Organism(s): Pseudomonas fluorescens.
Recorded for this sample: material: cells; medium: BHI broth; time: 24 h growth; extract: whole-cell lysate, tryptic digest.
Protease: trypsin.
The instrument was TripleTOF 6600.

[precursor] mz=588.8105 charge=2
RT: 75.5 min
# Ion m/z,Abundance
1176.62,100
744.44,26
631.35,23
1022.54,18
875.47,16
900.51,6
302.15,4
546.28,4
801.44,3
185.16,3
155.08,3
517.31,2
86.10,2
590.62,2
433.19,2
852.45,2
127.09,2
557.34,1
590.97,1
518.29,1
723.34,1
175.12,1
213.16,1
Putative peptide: GPFMINLQTR
Confidence in the match: 99%
Mods: none | Molecular formula: C52H85N15O14S | Calculated monoisotopic mass: 1175.6121 Da | Error: -4.8 ppm | Bonds covered: 6 of 9
Peak annotations:
  175.12 y1 +R
  517.31 y4 +LQT
  631.35 y5 +N
  744.44 y6 +I
  875.47 y7 +M
  1022.54 y8 +F
  155.08 b2 +GP
  302.15 b3 +F
  433.19 b4 +M
  546.28 b5 +I
  127.09 a2
  1176.62 precursor
  86.10 imm. L/I